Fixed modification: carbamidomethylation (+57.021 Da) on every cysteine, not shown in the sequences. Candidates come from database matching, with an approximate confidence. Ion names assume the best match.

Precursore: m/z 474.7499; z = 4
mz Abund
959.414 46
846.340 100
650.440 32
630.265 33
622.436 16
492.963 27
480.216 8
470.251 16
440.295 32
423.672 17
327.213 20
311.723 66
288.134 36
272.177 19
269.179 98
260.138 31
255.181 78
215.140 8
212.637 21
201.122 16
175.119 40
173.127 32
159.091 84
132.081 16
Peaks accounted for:
ion	m/z
y5	630.265
y7 +SE	846.340
y7 2+	423.672
y8 2+ +L	480.216
b3 +GIR	327.213
b4 +L	440.295
b5 2+ +P	269.179
b6 +L	650.440
a6	622.436
prec-H2O 4+	470.251
LS-CO internal	173.127
LS internal	201.122
LT internal	215.140
TW-CO internal	260.138
TW internal	288.134
immonium W	159.091
Leading candidate: GIRLPLTWLSEGCHEK
ID confidence: probable, 90%
Modifications: only the fixed ones
Theoretical neutral mass: 1894.9724 Da
Explained intensity: 65%
Cleavages seen: 7 of 15
Taxon: Pseudomonas putida

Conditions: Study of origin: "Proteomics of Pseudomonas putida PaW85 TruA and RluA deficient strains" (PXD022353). The sample material stems from Pseudomonas putida KT2440. Experimental condition: strain: PaW85 (KT2440 isogenic); material: whole cells; genotype: truA deletion; medium: M9 glucose + casamino acids; time: mid-log phase. Digestion protease: trypsin. Instrument: LTQ Orbitrap XL.